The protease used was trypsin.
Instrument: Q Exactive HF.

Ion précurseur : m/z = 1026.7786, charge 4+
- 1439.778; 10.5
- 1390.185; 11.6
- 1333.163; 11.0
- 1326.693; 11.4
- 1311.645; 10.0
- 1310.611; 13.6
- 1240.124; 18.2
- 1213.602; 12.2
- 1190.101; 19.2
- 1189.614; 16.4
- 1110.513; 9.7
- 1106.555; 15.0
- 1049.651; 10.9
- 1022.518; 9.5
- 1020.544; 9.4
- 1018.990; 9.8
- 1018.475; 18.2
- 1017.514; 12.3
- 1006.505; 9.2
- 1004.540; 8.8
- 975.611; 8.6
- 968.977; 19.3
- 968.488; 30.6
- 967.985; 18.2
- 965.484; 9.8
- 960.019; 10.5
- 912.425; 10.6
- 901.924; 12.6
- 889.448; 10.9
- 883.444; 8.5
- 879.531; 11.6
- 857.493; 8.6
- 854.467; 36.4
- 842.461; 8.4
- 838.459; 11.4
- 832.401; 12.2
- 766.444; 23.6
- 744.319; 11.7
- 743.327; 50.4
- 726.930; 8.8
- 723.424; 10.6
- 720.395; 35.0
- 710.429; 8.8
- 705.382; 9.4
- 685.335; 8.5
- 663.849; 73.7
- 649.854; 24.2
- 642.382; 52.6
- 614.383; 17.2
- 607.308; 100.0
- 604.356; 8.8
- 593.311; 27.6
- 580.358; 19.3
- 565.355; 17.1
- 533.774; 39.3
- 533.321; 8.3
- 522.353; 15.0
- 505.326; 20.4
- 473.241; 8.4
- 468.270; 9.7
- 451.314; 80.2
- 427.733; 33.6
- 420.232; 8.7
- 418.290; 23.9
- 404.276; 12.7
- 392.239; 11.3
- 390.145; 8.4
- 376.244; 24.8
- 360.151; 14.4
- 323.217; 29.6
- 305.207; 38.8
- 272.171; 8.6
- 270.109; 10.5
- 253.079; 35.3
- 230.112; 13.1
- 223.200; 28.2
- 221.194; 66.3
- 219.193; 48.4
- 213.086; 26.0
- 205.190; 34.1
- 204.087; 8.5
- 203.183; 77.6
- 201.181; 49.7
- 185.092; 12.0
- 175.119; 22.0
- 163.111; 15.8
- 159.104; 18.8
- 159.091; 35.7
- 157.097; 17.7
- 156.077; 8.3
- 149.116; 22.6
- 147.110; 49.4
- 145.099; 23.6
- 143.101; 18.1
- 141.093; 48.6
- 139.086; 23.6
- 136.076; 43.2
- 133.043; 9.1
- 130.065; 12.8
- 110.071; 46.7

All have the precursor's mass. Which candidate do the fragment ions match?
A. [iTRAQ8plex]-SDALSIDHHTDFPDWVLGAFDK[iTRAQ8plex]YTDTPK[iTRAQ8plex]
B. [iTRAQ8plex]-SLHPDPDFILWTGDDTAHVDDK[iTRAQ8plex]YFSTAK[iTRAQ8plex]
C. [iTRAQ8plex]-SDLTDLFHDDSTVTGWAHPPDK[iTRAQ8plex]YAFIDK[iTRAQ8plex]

Final answer: B, [iTRAQ8plex]-SLHPDPDFILWTGDDTAHVDDK[iTRAQ8plex]YFSTAK[iTRAQ8plex]. Count the b and y ions that match: 2 for A, 21 for B and 2 for C.

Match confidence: very strong
Assigned peaks:
mz,ion
110.071,immonium H
136.076,immonium Y
159.091,immonium W
360.151,internal PDF
392.239,b1
427.733,b5^2
451.314,y1
505.326,b2
522.353,y2
533.774,b7^2
607.308,b8^2
614.383,a3
642.382,b3
663.849,b9^2
710.429,y4
720.395,b10^2
726.930,y7^2
854.467,b5
857.493,y5
883.444,b13-H2O^2
960.019,y11^2
1020.544,y6
1022.518,parent-NH3^4
1189.614,y16^2
1213.602,b8
1240.124,y17^2
1326.693,b9
1333.163,y18^2
1439.778,b10